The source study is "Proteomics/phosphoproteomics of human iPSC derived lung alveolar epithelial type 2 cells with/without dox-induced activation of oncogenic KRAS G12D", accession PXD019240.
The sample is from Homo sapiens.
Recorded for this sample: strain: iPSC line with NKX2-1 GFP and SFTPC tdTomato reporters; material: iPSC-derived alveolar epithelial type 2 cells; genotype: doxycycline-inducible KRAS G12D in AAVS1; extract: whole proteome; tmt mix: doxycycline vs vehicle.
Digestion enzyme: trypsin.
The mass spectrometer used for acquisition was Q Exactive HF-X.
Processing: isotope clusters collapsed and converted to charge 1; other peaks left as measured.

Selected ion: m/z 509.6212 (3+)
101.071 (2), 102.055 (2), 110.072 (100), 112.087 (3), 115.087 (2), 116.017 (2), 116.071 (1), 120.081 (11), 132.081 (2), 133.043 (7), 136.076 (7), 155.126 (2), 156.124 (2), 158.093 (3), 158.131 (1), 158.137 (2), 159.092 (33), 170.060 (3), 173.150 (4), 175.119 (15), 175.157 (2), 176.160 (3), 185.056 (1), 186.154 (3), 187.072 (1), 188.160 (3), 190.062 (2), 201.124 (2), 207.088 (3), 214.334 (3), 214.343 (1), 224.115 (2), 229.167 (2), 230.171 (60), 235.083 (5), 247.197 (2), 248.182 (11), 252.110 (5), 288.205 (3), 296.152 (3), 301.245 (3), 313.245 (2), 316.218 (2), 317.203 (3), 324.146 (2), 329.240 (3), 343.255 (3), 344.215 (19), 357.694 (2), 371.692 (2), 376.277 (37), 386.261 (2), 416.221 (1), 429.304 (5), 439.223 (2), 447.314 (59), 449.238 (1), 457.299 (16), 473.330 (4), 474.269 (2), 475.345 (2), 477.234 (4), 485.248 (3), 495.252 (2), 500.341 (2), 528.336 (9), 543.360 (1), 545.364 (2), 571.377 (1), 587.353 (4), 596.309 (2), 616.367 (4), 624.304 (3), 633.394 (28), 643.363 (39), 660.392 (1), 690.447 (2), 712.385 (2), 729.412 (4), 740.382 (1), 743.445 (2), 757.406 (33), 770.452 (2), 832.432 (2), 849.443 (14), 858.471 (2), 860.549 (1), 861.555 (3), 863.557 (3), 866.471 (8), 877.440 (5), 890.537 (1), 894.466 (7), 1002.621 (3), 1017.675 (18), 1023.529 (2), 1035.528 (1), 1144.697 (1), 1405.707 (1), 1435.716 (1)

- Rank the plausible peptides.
  * [+229.1629]-NLADNHWAK[+229.1629]	99%

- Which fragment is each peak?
  Imm-H 110.072
Imm-W 159.092
int AD 187.072
int NH-CO 224.115
whole tag 230.171
int NH 252.110
int HW-CO 296.152
a(1) 316.218
y(3)++ 317.203
int HW 324.146
b(1) 344.215
y(1) 376.277
a(2) 429.304
b(6)-NH3++ 439.223
y(2) 447.314
b(2) 457.299
a(3) 500.341
b(3) 528.336
y(3)-NH3 616.367
y(3) 633.394
b(4) 643.363
a(5) 729.412
b(5)-NH3 740.382
b(5) 757.406
y(4) 770.452
a(6) 866.471
b(6)-NH3 877.440
b(6) 894.466

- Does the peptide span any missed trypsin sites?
  None.